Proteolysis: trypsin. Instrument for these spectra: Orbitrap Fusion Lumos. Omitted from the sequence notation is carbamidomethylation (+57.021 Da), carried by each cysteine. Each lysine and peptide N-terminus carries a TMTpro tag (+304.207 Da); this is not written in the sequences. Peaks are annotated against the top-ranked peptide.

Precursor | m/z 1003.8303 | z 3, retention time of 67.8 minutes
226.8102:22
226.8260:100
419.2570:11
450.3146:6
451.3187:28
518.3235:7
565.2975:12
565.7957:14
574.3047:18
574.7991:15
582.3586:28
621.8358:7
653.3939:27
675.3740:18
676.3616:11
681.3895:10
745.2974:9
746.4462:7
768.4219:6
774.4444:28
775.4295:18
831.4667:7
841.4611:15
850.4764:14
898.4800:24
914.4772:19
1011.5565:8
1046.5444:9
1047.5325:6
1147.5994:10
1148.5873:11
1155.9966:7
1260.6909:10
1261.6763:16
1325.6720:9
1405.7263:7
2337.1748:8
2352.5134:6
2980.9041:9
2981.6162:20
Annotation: b1 = 419.2570; y1 = 451.3187; y2 = 582.3586; y3 = 653.3939; b4 = 675.3740; a5 = 746.4462; b5 = 774.4444; b6 = 831.4667; y5 = 841.4611; y6 = 898.4800; y7 = 1011.5565; b8 = 1046.5444; b9 = 1147.5994; b10 = 1260.6909; y10-CH4SO = 1325.6720
Ranked matches: {"NGQAVGTNTIGSSEACM(ox)LGGMAMK": "99%"}
Modifications: oxidation on M17; Molecular formula: C110[13C]14H211N31[15N]4O42S4; Calculated monoisotopic mass: 3008.4685 Da; Precursor mass error: +0.2 ppm; Matched intensity: 39%; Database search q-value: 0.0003; Measured neutral mass: 3008.469 Da; Order not fixed by the main ion series: G2-A4, T7-N8, G11-M17, G20-M21